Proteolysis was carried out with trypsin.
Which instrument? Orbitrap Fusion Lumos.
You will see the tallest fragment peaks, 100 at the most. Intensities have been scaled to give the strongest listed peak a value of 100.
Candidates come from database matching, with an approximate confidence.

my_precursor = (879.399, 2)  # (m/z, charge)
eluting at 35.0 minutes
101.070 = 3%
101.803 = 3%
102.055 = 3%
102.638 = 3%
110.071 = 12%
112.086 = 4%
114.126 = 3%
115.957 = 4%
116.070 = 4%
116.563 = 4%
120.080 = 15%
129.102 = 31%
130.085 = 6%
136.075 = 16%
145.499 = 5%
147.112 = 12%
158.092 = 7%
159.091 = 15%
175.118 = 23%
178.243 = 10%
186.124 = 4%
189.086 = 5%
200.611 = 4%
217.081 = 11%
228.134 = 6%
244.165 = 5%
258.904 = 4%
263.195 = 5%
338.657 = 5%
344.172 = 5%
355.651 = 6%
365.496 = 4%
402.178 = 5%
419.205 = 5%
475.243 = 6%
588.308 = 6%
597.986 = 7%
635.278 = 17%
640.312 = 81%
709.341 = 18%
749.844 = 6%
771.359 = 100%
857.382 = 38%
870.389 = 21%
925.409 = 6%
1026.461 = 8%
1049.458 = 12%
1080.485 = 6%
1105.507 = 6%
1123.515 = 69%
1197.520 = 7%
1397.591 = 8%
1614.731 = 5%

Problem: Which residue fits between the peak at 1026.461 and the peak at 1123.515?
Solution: Gap of 97.054 observed, consistent with residue mass 97.053 for proline (P).

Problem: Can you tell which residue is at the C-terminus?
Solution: Residue: arginine (R).

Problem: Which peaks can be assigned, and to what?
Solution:
  102.055 E immonium
  112.086 R-17 immonium
  120.080 F immonium
  158.092 y1-17
  159.091 W immonium
  175.118 y1
  189.086 a2
  217.081 b2
  344.172 y2-17
  419.205 internal-FDR
  475.243 y4
  635.278 b5
  640.312 y11(2+)
  709.341 y6
  771.359 y13(2+)
  870.389 precursor-18(2+)
  925.409 y8
  1026.461 y9
  1049.458 b9
  1105.507 y10-18
  1123.515 y10
  1397.591 b13

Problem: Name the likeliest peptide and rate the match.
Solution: TDFDRPTSEFSGGWR
Est. probability: 99%

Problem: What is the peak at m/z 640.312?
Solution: The ion y11(2+) gives the peak at m/z 640.312; it corresponds to the last 11 residues (RPTSEFSGGWR), charge 2+.

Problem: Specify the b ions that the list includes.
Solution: b2, b5, b9 and b13.